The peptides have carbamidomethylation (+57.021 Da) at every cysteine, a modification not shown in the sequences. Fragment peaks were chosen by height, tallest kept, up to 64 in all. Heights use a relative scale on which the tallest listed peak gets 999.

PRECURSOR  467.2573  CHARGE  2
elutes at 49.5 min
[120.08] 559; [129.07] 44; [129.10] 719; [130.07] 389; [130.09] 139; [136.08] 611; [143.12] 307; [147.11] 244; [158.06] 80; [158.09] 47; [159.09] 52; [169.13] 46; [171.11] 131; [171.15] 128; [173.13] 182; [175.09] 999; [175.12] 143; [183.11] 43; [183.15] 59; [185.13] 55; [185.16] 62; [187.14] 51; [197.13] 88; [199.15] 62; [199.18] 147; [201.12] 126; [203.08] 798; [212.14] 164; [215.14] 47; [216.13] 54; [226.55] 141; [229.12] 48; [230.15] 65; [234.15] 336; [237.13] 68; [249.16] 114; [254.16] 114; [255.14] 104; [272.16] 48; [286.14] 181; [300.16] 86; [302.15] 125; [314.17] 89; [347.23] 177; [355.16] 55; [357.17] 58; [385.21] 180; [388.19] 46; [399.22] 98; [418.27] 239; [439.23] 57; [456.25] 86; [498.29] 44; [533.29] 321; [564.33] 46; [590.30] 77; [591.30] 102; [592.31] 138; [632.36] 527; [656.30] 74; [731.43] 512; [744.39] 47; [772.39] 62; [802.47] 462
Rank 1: MAVVDALSK (secure, 99%)
Modifications: none
Formula: C40H72N10O13S
Calculated mass: 932.5001 Da
Matched intensity: 62%
Cleavages seen: 8 of 8
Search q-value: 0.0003
Protein: HEAT repeat-containing protein (Ferpe_1712, H9UE25)
Position in protein: 705-713
Order taken from the database: none
Peak annotations: 175.09 is a2; 203.08 is b2; 129.10 is y1-H2O; 632.36 is y6; 731.43 is y7; 802.47 is y8; 234.15 is y2; 533.29 is y5; 143.12 is int AV-CO; 147.11 is y1; 418.27 is y4; 286.14 is int VDA; 385.21 is int AVVD; 347.23 is y3; 130.09 is y1-NH3; 171.11 is int AV; 171.15 is int VV-CO; 201.12 is y4-NH3 2+; 302.15 is b3; 399.22 is int VDAL; 314.17 is int VVD; 300.16 is int DAL; 199.15 is int VV; 185.13 is int AL; 216.13 is y2-H2O

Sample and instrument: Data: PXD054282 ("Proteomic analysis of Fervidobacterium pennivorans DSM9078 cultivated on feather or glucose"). Species of origin: Fervidobacterium pennivorans DSM 9078. Sample details: strain: DSM 9078; genome: CP003260. Proteins were proteolysed with trypsin. What were the spectra measured on? Orbitrap Exploris 480.